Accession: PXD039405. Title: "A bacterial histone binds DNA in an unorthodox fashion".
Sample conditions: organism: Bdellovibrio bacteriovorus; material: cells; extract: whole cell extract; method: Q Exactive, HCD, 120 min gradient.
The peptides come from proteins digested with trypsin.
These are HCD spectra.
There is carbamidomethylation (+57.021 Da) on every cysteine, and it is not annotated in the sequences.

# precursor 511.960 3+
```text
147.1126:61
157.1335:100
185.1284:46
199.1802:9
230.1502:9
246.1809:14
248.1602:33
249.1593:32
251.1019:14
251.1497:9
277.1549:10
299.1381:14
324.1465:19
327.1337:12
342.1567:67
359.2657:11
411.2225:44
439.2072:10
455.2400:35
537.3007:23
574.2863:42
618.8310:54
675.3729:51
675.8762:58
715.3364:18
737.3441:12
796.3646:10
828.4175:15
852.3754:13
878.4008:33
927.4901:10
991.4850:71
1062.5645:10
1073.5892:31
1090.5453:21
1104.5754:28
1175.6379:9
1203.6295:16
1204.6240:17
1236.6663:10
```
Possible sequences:
  ALLYSINREDLVK (0.99)
PTMs: none
Monoisotopic mass: 1532.8562 Da
Share of listed intensity explained: 42%
Species: Bdellovibrio bacteriovorus
Neutral mass: 1532.858 Da
Residues the ladder does not order: A1-L2, S5-D10
Annotation:
147.1126 → y_1
157.1335 → a_2
185.1284 → b_2
246.1809 → y_2
359.2657 → y_3
537.3007 → y_9(2+)
618.8310 → y_10(2+)
675.3729 → y_11(2+)
675.8762 → y_11(2+) 13C
1073.5892 → y_9
1236.6663 → y_10
Likely co-fragmented peptide: GFHIPEDYYYTK (3+), giving y_2 248.1602, b_3 342.1567, y_3 411.2225, b_4 455.2400, y_4 574.2863, y_5 737.3441, b_7 796.3646, y_6 852.3754